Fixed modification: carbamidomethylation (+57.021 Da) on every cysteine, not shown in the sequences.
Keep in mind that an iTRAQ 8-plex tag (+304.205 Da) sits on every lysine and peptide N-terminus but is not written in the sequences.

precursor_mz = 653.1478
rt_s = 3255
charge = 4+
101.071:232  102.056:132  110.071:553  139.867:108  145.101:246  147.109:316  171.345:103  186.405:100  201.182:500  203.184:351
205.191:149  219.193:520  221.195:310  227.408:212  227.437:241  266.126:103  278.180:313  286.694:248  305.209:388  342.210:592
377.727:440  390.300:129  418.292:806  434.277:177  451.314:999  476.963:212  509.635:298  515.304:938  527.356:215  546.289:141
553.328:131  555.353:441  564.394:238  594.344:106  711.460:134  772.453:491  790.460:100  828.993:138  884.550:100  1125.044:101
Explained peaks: {"y1 +K": 451.314, "y2 +I": 564.394, "y3 +F": 711.460, "b1 +I": 418.292, "b2 +H": 555.353, "b2(2+)": 278.180, "b3(2+) +Q": 342.210, "b4(2+) +A": 377.727, "b5(2+) +L": 434.277, "b7(3+) +KE": 476.963, "b8(2+) +D": 772.453, "b8(3+)": 515.304, "b9(2+) +I": 828.993, "a1": 390.300, "a2": 527.356, "int. HQ": 266.126, "int. LKED": 790.460, "imm. Q": 101.071, "imm. E": 102.056, "imm. H": 110.071, "cleaved tag": 305.209}
Candidates, best first:
1. IHQALKEDILEFIK | 99%
Modifications: only the fixed ones | Mass error: -3.8 ppm | Explained intensity: 64% | Bond coverage: 11 of 13 | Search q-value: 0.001 | Stretches of unproven order: K6-E7, L10-E11

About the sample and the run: The analysed material came from Capra hircus. Experimental condition: strain: Anhui white goat; material: ovary; itraq mix: prepubertal and pubertal ovaries. The enzyme used for digestion was trypsin. Mass spectrometer used: Q Exactive HF.